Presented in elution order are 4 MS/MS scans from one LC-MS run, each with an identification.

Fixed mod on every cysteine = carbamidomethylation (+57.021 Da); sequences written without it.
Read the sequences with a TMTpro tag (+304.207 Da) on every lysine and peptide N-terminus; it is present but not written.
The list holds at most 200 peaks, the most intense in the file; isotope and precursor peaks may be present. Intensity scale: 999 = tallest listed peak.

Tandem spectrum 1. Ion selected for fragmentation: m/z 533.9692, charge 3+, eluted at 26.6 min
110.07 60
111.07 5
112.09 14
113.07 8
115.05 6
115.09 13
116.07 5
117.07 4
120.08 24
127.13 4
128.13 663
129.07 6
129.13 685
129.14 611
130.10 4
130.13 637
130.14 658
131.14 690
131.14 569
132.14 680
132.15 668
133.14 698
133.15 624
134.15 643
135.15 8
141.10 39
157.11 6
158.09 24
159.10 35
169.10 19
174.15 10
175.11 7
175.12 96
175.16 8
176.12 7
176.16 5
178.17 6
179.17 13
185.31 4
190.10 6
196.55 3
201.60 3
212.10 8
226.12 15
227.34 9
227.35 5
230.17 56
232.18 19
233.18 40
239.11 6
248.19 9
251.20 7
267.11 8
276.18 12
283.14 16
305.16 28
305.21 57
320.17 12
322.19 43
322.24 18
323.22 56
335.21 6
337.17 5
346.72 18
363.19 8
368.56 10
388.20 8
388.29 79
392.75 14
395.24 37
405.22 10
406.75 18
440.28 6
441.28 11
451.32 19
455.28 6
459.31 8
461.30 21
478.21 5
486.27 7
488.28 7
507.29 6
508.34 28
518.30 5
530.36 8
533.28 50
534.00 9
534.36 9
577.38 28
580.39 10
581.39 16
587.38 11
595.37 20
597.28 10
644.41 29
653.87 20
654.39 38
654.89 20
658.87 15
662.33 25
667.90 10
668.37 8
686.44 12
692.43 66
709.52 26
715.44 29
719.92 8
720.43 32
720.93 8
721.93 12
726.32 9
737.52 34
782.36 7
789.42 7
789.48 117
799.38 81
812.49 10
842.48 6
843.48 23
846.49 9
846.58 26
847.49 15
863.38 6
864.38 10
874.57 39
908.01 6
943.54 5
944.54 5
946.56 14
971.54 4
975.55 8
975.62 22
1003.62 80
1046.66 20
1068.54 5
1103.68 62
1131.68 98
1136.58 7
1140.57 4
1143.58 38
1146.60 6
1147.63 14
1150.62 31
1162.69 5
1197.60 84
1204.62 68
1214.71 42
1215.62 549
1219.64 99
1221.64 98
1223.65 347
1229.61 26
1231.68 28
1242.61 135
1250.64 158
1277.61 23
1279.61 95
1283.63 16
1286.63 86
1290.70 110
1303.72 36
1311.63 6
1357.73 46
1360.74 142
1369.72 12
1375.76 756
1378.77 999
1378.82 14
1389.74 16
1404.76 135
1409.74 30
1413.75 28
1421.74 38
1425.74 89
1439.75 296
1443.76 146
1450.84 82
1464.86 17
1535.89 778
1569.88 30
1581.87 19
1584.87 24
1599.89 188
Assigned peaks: Imm-H at 110.07, Imm-H 13C at 111.07, Imm-R-NH3 at 112.09, Imm-F at 120.08, reporter ion at 127.13, reporter ion at 128.13, reporter ion at 129.13, reporter ion at 129.14, reporter ion at 130.13, reporter ion at 130.14, reporter ion at 131.14, reporter ion at 131.14, reporter ion at 132.14, reporter ion at 132.15, reporter ion at 133.14, reporter ion at 133.15, reporter ion at 134.15, reporter ion at 135.15, y1-H2O at 157.11, y1-NH3 at 158.09, y1 at 175.12, y1 13C at 176.12, y2-NH3 at 305.16, tag ion at 305.21, y2 at 322.19, y3-CH4SO at 405.22, y4-CH4SO at 533.28, y4 at 597.28, y5-CH4SO at 662.33, a1 at 709.52, y5 at 726.32, b1 at 737.52, y6-CH4SO at 799.38, a2 at 846.58, y6 at 863.38, b2 at 874.57, a3 at 975.62, b3 at 1003.62, a4 at 1103.68, b4 at 1131.68, b5-CH4SO at 1214.71, parent at 1599.89
Leading candidate: KHEQM(+15.99)FR 0.90

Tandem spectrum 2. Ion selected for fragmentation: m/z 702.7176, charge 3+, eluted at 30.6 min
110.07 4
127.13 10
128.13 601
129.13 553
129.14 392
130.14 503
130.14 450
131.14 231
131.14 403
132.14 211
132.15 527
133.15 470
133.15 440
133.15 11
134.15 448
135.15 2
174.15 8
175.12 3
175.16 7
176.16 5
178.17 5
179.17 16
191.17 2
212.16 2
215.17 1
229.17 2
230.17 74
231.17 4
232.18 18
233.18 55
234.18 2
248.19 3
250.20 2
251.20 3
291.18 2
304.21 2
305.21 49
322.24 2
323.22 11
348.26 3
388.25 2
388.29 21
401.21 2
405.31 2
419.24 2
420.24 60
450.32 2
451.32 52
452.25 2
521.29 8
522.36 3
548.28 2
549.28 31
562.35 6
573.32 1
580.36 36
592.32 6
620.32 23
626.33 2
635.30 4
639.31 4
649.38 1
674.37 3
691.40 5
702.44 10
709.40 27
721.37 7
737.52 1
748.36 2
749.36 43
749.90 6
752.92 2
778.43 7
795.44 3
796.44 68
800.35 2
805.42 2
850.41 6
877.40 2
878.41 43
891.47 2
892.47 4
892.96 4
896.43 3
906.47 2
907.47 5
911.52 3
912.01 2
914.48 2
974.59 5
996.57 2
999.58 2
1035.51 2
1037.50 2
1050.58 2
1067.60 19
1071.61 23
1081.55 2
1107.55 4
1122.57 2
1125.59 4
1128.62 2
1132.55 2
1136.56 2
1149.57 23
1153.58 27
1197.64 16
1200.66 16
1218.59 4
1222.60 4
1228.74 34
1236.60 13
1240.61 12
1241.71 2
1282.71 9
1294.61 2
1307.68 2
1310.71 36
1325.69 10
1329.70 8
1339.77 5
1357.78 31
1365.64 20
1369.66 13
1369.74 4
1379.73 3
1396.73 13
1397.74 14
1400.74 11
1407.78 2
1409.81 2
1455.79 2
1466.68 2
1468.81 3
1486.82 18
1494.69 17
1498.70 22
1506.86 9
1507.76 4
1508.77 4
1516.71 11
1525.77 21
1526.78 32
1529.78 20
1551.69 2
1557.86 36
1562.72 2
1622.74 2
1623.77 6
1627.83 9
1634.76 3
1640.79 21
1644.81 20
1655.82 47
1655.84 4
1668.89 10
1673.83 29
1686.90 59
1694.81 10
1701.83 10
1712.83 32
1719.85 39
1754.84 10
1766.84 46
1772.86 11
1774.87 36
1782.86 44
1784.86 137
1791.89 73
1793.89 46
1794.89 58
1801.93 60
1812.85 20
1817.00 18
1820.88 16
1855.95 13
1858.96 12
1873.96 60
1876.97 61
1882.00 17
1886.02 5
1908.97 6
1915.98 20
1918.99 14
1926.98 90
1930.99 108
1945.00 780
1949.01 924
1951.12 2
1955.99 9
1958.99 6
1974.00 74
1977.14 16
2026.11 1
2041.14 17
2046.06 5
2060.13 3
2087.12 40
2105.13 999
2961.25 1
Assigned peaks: reporter ion at 127.13, reporter ion at 128.13, reporter ion at 129.13, reporter ion at 129.14, reporter ion at 130.14, reporter ion at 130.14, reporter ion at 131.14, reporter ion at 131.14, reporter ion at 132.14, reporter ion at 132.15, reporter ion at 133.15, reporter ion at 133.15, reporter ion at 133.15, reporter ion at 134.15, reporter ion at 135.15, tag ion at 305.21, b1 at 420.24, y1 at 451.32, a2 at 521.29, b2 at 549.28, y2-H2O at 562.35, y2 at 580.36, a3 at 592.32, b3 at 620.32, y3-H2O at 691.40, y3 at 709.40, a4 at 721.37, b4 at 749.36, y4-H2O at 778.43, y4 at 796.44, a5 at 850.41, b5 at 878.41, y5 at 1228.74, a6 at 1282.71, b6 at 1310.71, y6-H2O at 1339.77, y6 at 1357.78, a7 at 1369.74, b7-H2O at 1379.73, b7 at 1397.74, y7-H2O at 1468.81, y7 at 1486.82, b8 at 1526.78, y8 at 1557.86, a9 at 1627.83, b9 at 1655.82, y9-H2O at 1668.89, y9 at 1686.90
Leading candidate: DEAEEKSEEK 0.90

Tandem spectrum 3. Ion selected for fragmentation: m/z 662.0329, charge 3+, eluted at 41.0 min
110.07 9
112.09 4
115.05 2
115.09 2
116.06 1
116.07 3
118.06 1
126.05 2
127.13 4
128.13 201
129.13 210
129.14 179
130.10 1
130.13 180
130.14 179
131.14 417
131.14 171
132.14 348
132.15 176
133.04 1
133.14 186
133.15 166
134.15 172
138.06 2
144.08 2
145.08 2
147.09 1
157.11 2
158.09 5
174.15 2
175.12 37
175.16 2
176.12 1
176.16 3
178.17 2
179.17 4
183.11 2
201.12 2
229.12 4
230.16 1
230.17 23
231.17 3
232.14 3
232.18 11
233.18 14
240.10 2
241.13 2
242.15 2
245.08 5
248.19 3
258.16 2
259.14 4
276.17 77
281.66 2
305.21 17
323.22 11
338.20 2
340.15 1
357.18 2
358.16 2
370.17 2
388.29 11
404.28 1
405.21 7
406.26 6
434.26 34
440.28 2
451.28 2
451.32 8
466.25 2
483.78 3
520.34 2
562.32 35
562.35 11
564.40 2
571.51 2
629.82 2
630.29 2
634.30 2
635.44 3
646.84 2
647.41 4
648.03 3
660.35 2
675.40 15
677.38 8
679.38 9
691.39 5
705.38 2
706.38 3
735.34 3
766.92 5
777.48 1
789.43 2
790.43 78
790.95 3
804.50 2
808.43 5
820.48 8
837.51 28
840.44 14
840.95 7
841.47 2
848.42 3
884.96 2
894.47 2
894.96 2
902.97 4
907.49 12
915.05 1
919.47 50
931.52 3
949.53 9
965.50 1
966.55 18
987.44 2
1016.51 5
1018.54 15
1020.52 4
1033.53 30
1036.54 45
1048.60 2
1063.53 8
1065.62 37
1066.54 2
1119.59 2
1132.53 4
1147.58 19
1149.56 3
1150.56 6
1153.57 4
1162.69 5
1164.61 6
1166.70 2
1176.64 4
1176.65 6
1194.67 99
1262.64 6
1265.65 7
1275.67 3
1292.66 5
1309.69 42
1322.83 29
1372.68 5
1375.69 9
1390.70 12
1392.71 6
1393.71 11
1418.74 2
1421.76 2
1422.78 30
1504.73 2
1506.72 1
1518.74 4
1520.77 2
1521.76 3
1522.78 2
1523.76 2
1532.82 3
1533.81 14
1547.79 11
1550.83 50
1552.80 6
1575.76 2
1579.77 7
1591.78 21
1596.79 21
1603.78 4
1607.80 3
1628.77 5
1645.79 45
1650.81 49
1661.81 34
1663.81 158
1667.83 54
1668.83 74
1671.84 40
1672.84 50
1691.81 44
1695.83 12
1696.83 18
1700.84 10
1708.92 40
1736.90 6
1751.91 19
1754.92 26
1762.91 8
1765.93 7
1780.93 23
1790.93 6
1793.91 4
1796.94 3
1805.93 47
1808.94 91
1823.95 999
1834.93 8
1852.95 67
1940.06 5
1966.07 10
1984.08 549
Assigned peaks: Imm-R-NH3 at 112.09, reporter ion at 127.13, reporter ion at 128.13, reporter ion at 129.13, reporter ion at 129.14, reporter ion at 130.13, reporter ion at 130.14, reporter ion at 131.14, reporter ion at 131.14, reporter ion at 132.14, reporter ion at 132.15, reporter ion at 133.14, reporter ion at 133.15, reporter ion at 134.15, y1-H2O at 157.11, y1-NH3 at 158.09, y1 at 175.12, y1 13C at 176.12, y2-H2O at 258.16, y2-NH3 at 259.14, y2 at 276.17, tag ion at 305.21, LDE-H2O internal at 340.15, QLD internal at 357.18, LDE internal at 358.16, y3 at 405.21, a1 at 406.26, b1 at 434.26, y5^2 at 483.78, b2 at 562.32, y8-NH3^2 at 646.84, a3 at 647.41, b3 at 675.40, EKE internal at 691.39, y10-H2O^2 at 766.92, b4 at 790.43, y4-NH3 at 820.48, y4 at 837.51, b5 at 919.47, y5-NH3 at 949.53, y5 at 966.55, b6 at 1018.54, y6-NH3 at 1048.60, y6 at 1065.62, a7 at 1119.59, b7 at 1147.58, y7-H2O at 1176.65, y7 at 1194.67, y8-NH3 at 1292.66, y8 at 1309.69, y9 at 1422.78, y10-H2O at 1532.82, y10-NH3 at 1533.81, y10 at 1550.83, b9 at 1708.92, parent at 1984.08
Leading candidate: EQLDEVEKETR 0.99

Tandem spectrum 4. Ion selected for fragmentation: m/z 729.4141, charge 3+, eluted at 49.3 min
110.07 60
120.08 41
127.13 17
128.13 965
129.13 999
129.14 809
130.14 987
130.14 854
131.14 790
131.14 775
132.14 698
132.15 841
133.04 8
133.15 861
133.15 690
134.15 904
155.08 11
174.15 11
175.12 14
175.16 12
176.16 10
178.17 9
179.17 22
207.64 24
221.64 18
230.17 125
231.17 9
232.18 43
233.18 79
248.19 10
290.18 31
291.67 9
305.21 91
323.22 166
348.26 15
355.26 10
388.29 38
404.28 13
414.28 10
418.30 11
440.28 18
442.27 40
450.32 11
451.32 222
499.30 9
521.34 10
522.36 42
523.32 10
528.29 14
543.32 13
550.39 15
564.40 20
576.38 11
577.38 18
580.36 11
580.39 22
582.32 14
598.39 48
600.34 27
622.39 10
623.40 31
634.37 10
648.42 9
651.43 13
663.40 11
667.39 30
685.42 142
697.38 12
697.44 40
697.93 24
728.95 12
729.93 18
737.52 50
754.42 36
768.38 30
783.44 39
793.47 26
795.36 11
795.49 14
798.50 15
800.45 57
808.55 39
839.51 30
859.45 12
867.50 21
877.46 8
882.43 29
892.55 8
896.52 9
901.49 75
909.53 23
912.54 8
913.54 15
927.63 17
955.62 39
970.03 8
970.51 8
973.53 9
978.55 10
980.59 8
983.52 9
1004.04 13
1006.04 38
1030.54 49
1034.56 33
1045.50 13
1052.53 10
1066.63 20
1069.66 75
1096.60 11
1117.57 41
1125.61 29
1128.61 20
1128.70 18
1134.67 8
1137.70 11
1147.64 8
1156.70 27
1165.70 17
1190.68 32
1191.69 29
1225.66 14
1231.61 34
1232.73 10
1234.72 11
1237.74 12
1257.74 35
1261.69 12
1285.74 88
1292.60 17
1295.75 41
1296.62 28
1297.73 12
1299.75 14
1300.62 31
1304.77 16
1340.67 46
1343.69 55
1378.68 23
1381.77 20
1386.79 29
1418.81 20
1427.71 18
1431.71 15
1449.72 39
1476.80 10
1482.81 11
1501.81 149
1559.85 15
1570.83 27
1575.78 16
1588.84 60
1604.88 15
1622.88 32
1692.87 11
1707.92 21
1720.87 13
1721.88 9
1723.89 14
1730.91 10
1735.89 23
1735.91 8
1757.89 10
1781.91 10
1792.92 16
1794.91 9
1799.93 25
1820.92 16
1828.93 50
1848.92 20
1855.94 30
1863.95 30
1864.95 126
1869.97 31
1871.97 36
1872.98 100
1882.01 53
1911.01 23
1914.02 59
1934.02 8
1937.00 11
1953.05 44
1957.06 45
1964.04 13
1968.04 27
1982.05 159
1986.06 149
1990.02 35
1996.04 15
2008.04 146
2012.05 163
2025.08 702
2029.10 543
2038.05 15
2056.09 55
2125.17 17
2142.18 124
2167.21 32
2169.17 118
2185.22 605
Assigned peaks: Imm-F at 120.08, reporter ion at 127.13, reporter ion at 128.13, reporter ion at 129.13, reporter ion at 129.14, reporter ion at 130.14, reporter ion at 130.14, reporter ion at 131.14, reporter ion at 131.14, reporter ion at 132.14, reporter ion at 132.15, reporter ion at 133.15, reporter ion at 133.15, reporter ion at 134.15, tag ion at 305.21, y1 at 451.32, y2 at 598.39, b6-H2O^2 at 634.37, y3 at 685.42, b1 at 737.52, y4 at 800.45, b2 at 808.55, b10-H2O^2 at 859.45, y5 at 901.49, a3 at 927.63, b3 at 955.62, y6 at 1030.54, b4 at 1069.66, y7 at 1117.57, a5 at 1128.70, b5 at 1156.70, y8 at 1231.61, a6 at 1257.74, b6 at 1285.74, y9 at 1378.68, b7 at 1386.79, y10-H2O at 1431.71, y10 at 1449.72, b8 at 1501.81, b9-H2O at 1570.83, b9 at 1588.84, a10 at 1707.92, b10 at 1735.91
Leading candidate: KAFNSETDSFK 0.99

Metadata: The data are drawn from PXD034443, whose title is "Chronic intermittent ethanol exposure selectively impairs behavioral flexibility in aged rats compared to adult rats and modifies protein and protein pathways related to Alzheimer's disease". organism=Rattus norvegicus. Experimental condition: material: hippocampus; time: aged (70 weeks old at start); tmt mix: ethanol gavage and water gavage rats; fraction: 10. The proteins were cleaved with trypsin. MS instrument: Q Exactive HF.